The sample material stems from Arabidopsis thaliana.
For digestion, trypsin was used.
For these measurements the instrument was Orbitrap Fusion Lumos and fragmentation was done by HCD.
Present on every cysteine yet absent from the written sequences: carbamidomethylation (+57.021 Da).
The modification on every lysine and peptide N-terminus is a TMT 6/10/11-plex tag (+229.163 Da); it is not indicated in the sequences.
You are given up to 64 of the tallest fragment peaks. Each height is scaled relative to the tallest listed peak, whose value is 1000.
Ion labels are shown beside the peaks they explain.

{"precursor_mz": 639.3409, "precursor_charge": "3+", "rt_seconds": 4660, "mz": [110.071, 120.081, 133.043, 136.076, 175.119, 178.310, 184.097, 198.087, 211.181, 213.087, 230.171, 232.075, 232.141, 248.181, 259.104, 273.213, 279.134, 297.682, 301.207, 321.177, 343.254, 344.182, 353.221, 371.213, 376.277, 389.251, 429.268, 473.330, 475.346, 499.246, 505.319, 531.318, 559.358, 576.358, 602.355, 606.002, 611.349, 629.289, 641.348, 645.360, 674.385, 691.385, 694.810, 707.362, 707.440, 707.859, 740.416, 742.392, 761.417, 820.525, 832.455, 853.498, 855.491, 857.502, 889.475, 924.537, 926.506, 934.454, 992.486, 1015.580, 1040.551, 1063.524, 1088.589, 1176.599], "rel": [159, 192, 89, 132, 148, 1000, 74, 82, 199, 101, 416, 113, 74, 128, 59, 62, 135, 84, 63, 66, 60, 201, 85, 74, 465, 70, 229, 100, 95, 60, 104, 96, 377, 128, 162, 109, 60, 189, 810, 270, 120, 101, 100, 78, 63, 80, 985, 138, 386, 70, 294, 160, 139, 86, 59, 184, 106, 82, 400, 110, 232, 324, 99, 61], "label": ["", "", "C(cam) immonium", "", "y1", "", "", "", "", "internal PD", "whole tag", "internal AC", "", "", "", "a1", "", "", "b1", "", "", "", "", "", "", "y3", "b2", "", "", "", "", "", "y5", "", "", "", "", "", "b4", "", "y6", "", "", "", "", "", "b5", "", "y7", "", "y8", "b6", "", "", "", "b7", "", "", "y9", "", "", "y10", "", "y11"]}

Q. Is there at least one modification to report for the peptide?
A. None.

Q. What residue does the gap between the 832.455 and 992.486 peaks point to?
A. The spacing comes out at 160.031. That corresponds to cysteine (C) with carbamidomethylation, residue mass 160.031.

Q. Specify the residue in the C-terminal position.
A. Arginine [R].

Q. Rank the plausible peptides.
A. AQPDVIACASDGILTR [0.99]

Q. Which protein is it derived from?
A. peroxidase (AT9943_LOCUS19928, A0A7G2FAV7), residues 704 to 719 (other genes whose proteins hold it: 1).

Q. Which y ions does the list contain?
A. y1, y3, y5, y6, y7, y8, y9, y10 and y11.

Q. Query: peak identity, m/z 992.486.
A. m/z: 992.486 | Ion: y9 | Description: the last 9 residues (CASDGILTR), charge 1+

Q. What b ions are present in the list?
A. b1, b2, b4, b5, b6 and b7.